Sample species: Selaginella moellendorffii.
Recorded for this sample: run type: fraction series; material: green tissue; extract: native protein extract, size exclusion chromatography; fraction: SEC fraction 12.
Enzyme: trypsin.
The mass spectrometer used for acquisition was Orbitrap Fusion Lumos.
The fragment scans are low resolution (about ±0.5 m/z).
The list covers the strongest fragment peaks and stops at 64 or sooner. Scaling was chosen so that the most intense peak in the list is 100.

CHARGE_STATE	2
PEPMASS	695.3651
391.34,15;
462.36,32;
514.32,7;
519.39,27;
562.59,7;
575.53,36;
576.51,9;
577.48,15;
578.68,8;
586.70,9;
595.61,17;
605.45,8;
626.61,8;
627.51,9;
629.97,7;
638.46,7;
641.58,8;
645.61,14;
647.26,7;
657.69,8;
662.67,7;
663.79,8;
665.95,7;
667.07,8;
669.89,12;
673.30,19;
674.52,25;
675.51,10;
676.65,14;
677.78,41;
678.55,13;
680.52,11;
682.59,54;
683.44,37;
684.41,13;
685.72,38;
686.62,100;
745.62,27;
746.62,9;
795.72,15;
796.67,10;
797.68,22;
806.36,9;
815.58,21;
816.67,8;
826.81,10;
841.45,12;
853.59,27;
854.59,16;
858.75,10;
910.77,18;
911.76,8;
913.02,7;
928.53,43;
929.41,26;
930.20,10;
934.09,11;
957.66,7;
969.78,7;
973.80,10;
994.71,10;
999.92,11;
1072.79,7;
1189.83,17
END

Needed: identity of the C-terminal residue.
Arginine, written R.

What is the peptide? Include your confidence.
{"SLSEDLAVIAESR": 0.99}

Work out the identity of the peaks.
686.62 → parent-H2O++
928.53 → b9+
575.53 → y5+
462.36 → y4+
745.62 → y7+
929.41 → b9+ iso1
674.52 → y6+
815.58 → b8+
1189.83 → y11+
595.61 → y11++
391.34 → y3+
645.61 → b6+
858.75 → y8+
675.51 → y6+ iso1
973.80 → y9+
576.51 → y5+ iso1
627.51 → b6-H2O+
746.62 → y7+ iso1
816.67 → b8+ iso1
514.32 → b5-H2O+

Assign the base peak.
The ion parent-H2O++ gives the peak at m/z 686.62; it corresponds to the whole peptide after loss of water.

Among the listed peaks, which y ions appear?
y3, y4, y5, y6, y7, y8, y9 and y11.

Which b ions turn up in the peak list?
b6, b8 and b9.